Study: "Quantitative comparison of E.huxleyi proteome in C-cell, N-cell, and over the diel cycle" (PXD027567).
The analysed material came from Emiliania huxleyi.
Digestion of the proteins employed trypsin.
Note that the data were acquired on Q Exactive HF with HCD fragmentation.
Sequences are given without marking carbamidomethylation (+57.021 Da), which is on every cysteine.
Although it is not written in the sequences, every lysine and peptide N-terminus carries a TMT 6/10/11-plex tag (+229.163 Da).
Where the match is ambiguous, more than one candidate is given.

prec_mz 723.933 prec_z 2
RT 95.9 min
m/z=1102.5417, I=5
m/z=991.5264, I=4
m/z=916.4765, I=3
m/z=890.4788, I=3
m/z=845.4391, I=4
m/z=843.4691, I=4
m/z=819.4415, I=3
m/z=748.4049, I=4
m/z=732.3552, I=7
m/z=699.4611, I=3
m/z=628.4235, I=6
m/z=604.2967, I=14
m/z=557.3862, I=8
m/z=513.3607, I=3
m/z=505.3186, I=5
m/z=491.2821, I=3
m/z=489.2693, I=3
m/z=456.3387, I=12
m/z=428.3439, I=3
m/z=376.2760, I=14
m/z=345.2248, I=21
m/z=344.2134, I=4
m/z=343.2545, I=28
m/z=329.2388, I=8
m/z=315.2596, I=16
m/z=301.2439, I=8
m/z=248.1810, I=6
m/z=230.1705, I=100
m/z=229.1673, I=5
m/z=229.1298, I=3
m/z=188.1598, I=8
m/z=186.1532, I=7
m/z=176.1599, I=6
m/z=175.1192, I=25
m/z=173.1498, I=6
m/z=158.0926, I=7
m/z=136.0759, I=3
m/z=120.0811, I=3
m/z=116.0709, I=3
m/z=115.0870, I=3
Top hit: LLTAAGGEEK
Confidence: firm, 99%
Close rivals: -
Formula: C58[13C]8H113N13[15N]2O20 | Theoretical neutral mass: 1445.8495 Da | Bonds covered: 7 of 9 | Residues whose order the peaks leave open: G6-E8
Peaks accounted for: 230.1705 (cleaved tag), 343.2545 (b1), 315.2596 (a1), 376.2760 (y1), 456.3387 (b2), 557.3862 (b3), 628.4235 (b4), 505.3186 (y2), 991.5264 (y8), 748.4049 (y5), 428.3439 (a2), 819.4415 (y6), 890.4788 (y7), 699.4611 (b5)
Likely co-fragmented peptide: VCDQLAADVAR, 2+, precursor 723.88. Ions: 175.1192 (y1), 345.2248 (y3), 489.2693 (b2), 604.2967 (b3), 732.3552 (b4), 843.4691 (y8), 845.4391 (b5), 916.4765 (b6), 1102.5417 (b8)